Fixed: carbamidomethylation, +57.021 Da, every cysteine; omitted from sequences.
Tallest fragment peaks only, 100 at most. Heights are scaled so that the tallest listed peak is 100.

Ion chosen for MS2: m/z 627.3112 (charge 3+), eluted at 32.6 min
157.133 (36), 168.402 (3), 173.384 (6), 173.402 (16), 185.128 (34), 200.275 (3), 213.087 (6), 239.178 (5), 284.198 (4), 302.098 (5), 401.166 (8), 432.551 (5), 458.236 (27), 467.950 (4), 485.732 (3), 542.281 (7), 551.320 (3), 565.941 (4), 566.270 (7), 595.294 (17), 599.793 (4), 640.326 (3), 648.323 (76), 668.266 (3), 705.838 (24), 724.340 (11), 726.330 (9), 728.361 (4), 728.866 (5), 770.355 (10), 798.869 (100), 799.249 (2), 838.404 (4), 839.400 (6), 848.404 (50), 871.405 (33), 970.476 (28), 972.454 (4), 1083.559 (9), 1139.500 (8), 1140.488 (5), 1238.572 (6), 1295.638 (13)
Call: ALVGEDPDIVFEHPGRE
Certainty: confident
Modifications: none
Cleavages seen: 12 of 16
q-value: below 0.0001
Source protein: Crotonyl-CoA reductase (ccr, A0A0D8FTF6)
Protein's organism: Ferrimicrobium acidiphilum
Residues whose order the peaks leave open: A1-L2, P14-E17
Explained peaks:
157.13: a2
185.13: b2
213.09: internal-DP
284.20: b3
302.10: internal-GED
401.17: internal-VGED
458.24: y4
542.28: y9++
565.94: y15+++
566.27: y15+++ 13C
595.29: y5
599.79: y10++
648.32: y11++
705.84: y12++
724.34: y6
770.36: y13++
798.87: y14++
839.40: y15-H2O++
848.40: y15++
871.41: y7
970.48: y8
1083.56: y9
1295.64: y11

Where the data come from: Organism of origin: Ferrimicrobium acidiphilum DSM 19497. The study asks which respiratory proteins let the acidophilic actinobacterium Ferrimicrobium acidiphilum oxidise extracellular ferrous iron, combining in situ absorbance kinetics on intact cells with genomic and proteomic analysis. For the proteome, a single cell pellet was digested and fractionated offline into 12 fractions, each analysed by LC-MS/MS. The sample: run type: fraction series; strain: DSM 19497; material: cells; fraction: basic reverse phase fraction 06. Digest: trypsin. Spectra were acquired by HCD fragmentation; the instrument was Orbitrap Fusion.